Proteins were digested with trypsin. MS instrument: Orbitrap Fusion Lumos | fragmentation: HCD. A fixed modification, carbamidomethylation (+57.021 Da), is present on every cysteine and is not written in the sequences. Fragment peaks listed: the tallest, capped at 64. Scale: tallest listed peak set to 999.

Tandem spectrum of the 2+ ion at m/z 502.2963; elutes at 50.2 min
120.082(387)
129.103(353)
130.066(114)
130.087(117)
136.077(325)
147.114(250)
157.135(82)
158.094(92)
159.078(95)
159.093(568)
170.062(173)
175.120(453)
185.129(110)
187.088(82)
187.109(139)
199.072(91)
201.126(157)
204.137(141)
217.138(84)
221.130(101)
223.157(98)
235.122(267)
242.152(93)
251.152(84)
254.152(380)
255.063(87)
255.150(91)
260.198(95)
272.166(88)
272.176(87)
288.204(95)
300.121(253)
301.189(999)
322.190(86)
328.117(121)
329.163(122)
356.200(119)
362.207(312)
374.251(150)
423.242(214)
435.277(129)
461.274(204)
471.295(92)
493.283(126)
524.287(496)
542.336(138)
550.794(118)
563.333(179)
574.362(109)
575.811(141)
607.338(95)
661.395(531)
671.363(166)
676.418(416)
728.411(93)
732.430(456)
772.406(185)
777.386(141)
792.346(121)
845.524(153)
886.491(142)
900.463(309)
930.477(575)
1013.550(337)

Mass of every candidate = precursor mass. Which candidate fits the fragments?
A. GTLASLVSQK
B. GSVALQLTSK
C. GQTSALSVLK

A - GTLASLVSQK.

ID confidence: confident, 99%
Fragment matches: 147.114 -> y1, 362.207 -> y3, 461.274 -> y4, 574.362 -> y5, 661.395 -> y6, 732.430 -> y7, 845.524 -> y8, 159.078 -> b2, 272.166 -> b3, 129.103 -> y1-H2O, 130.087 -> y1-NH3, 254.152 -> b3-H2O
Probable second peptide in the scan: GSNPHLQTFTFTR/3 at m/z 502.59, with 175.120 -> y1, 423.242 -> y3, 524.287 -> y4, 772.406 -> y6, 900.463 -> y7, 1013.550 -> y8